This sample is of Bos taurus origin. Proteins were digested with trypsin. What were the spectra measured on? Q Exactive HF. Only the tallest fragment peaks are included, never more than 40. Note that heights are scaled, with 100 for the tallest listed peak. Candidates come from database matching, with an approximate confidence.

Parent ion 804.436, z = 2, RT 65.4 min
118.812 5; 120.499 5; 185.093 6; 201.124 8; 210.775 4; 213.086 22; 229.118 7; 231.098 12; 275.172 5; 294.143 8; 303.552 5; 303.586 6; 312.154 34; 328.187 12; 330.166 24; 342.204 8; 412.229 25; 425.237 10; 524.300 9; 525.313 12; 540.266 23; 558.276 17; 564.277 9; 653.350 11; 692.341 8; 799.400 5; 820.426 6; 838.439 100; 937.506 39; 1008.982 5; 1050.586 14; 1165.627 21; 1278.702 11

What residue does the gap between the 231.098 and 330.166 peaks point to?
A gap of 99.068 fits valine (V), residue mass 99.068.

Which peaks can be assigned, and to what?
275.172 = y2 +QK, 412.229 = y3 +H, 525.313 = y4 +I, 838.439 = y7 +PTD, 937.506 = y8 +V, 1050.586 = y9 +I, 1165.627 = y10 +D, 1278.702 = y11 +L, 231.098 = b2 +ET, 330.166 = b3 +V, 558.276 = b5 +LD, 820.426 = y7-H2O, 213.086 = b2-H2O, 312.154 = b3-H2O, 425.237 = b4-H2O, 540.266 = b5-H2O, 653.350 = b6-H2O, 201.124 = TV internal, 229.118 = LD internal, 328.187 = VLD internal, 342.204 = LDI internal, 564.277 = PTDIH internal

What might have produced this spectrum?
ETVLDIVPTDIHQK
Match confidence: confident, 99%
Other possibilities: -